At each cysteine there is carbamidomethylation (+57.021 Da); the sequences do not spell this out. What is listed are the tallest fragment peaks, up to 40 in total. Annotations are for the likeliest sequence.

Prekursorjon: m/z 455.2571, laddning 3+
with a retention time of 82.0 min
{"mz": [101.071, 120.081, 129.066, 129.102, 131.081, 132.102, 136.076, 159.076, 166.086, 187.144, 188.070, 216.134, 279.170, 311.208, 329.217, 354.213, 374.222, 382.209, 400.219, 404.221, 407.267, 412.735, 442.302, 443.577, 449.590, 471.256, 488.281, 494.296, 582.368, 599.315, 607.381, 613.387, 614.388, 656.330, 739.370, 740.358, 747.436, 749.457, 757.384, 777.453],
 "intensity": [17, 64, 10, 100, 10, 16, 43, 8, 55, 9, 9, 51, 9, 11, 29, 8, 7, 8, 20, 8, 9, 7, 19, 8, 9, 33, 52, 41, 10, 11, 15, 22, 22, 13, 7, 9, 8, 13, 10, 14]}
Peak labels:
y1 +F: 166.086
y2 +I: 279.170
y3 +K: 407.267
y4 +S: 494.296
y5 +L: 607.381
b4: 400.219
b5 +A: 471.256
b6 +Q: 599.315
b7 +G: 656.330
b8 +T: 757.384
y7-H2O: 747.436
y7-H2O++: 374.222
b4-H2O: 382.209
b8-H2O: 739.370
b8-NH3: 740.358
internal LSK-H2O: 311.208
internal LSK: 329.217
internal LSKI: 442.302
imm. Q: 101.071
imm. F: 120.081
Sequence: KGVDAQGTLSKIF [confident, 99%]
Theoretical neutral mass: 1362.7507 Da
Precursor mass error: -0.9 ppm
Neutral mass: 1362.749 Da
Residues whose order the peaks leave open: K1-D4

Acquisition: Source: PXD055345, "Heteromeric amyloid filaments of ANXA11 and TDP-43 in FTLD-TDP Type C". The material is from Homo sapiens. The sample: material: prefrontal cortex, sarkosyl-insoluble filament extract; clinical group: FTLD-TDP type C; extract: sarkosyl-insoluble, chymotrypsin digest; fraction: 1. The peptides result from digestion with chymotrypsin. Instrument: Q Exactive Plus; fragmentation: HCD.